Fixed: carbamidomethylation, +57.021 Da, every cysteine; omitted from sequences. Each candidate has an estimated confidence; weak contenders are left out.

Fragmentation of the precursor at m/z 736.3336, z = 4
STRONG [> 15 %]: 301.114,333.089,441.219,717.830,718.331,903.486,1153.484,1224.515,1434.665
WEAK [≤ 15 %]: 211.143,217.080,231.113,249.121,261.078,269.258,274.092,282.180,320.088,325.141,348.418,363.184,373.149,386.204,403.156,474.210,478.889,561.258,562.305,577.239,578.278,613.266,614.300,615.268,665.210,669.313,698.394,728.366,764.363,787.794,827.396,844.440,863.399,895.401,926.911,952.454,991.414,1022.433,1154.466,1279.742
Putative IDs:
- GENLFAITDEGM(ox)DVPLAMEEWHHER (prob. 99%)
PTMs: oxidation on M12
Precursor mass error: +1.4 ppm
Interpreted peaks:
mz,ion
211.143,internal-PL
217.080,internal-TD
282.180,internal-PLA
301.114,b3
320.088,internal-GM(ox)D
441.219,y3
478.889,y11(3+)
561.258,b5
577.239,y8(2+)
578.278,y4
614.300,b6-18
615.268,b6-17
669.313,y10(2+)
717.830,y11(2+)
718.331,y11(2+)+i
728.366,b7-17
764.363,y5
926.911,y15(2+)
991.414,y16(2+)
1022.433,y7
1153.484,y8
1224.515,y9
1434.665,y11

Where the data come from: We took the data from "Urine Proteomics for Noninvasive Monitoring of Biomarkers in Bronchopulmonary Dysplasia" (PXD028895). The sample was sourced from Homo sapiens. The sample: material: urine; time: within 72 hours of birth; extract: MStern Blotting tryptic digest. Enzyme: trypsin. Instrument used: Q Exactive. Fragmentation used: HCD.